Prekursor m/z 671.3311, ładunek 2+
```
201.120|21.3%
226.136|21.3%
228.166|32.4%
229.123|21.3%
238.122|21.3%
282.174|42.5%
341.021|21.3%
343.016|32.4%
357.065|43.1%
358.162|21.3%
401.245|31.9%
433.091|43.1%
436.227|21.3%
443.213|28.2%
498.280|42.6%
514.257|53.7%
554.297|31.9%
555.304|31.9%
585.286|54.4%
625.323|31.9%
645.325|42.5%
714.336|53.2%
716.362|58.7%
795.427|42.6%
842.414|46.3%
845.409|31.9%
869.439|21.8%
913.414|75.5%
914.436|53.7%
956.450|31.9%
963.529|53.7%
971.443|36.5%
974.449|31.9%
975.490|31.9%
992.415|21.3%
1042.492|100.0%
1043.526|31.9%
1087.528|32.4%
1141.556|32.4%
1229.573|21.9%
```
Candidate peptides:
- LSVEAQEAAHMR - 0.99
Molecular formula: C55H92N18O19S | Mass error: -2.3 ppm | Matched intensity: 28% | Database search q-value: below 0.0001 | Order taken from the database: L1-S2, A5-Q6, H10-R12
Fragment assignments: 201.120 is b2; 443.213 is y3; 514.257 is y4; 585.286 is y5; 714.336 is y6; 913.414 is y8; 1042.492 is y9; 1141.556 is y10

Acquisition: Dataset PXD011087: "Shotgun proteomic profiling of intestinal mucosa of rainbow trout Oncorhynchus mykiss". Species of origin: Oncorhynchus mykiss. Conditions of this sample: material: posterior intestinal mucosa; treatment: mock exposure (sterile tryptic soya broth); time: 3 days post exposure; extract: FASP tryptic digest. Enzyme: trypsin. Acquisition instrument: TripleTOF 5600.